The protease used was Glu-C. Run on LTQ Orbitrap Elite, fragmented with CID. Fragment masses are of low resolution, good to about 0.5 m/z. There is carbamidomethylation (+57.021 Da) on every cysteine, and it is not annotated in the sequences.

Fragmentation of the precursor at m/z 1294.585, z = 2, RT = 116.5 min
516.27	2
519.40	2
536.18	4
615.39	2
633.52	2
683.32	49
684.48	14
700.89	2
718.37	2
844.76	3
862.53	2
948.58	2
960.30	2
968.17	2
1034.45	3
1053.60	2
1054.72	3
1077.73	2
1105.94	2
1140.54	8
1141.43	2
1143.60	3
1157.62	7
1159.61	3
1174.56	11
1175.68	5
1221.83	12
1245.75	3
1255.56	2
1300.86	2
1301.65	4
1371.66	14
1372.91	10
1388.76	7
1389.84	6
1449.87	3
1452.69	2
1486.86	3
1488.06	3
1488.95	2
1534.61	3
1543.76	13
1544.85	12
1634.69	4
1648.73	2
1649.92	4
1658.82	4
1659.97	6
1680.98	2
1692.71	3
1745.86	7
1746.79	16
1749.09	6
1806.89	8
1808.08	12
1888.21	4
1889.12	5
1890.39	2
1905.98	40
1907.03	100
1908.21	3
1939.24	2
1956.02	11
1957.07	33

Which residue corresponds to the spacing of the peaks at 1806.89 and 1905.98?
The separation is 99.09, consistent with valine (V) at residue mass 99.07.

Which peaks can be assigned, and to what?
683.32 = y5, 1053.60 = y8 +RDV, 1140.54 = y9 +S, 1371.66 = y11 +AC, 1486.86 = y12 +D, 1543.76 = y13 +G, 1658.82 = y14 +D, 1745.86 = y15 +S, 1956.02 = y17 +PL, 633.52 = b6, 1806.89 = b17, 1905.98 = b18 +V, 615.39 = b6-H2O, 684.48 = y5 isotope, 1141.43 = y9 isotope, 1544.85 = y13 isotope

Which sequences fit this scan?
GTLFVDPLSDGDACSRDVPYFQE [confident]